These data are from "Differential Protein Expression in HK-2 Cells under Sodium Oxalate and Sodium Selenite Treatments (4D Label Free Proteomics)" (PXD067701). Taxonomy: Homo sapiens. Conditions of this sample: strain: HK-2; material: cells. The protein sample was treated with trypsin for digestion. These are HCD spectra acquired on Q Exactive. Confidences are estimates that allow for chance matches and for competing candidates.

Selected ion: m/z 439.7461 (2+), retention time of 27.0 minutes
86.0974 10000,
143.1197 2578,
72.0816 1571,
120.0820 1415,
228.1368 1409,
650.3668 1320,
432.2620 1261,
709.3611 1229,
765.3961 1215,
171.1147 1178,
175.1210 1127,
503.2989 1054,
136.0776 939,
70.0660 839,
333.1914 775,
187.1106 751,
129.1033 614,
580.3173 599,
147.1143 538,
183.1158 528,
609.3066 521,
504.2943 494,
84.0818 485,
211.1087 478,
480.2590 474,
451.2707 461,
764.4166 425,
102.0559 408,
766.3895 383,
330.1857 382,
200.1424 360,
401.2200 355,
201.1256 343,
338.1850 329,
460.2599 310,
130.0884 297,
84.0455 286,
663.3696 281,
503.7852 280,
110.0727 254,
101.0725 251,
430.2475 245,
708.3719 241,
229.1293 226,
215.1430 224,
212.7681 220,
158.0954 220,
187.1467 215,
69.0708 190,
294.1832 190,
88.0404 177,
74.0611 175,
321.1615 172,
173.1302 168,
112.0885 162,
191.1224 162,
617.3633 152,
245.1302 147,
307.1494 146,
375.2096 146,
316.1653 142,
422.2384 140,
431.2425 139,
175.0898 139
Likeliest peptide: IGVEFGTR (near certain)
Mods: none
Elemental formula: C39H63N11O12
Calculated monoisotopic mass: 877.4658 Da
Cleavages seen: 6 of 7
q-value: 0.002
Protein's organism: Homo sapiens
Precursor neutral mass: 877.478 Da
Termini: one end was not made by the enzyme
Stretches of unproven order: G6-T7
Ion assignments: {"imm(L/I)": 86.0974, "a2": 143.1197, "imm(V)": 72.0816, "imm(F)": 120.0820, "y7": 765.3961, "b2": 171.1147, "y1": 175.1210, "y3": 333.1914, "y5": 609.3066, "y4": 480.2590, "imm(E)": 102.0559, "imm(E-H2O)": 84.0455, "y6": 708.3719, "y1-NH3": 158.0954, "imm(T)": 74.0611, "imm(R-NH3)": 112.0885, "y3-NH3": 316.1653}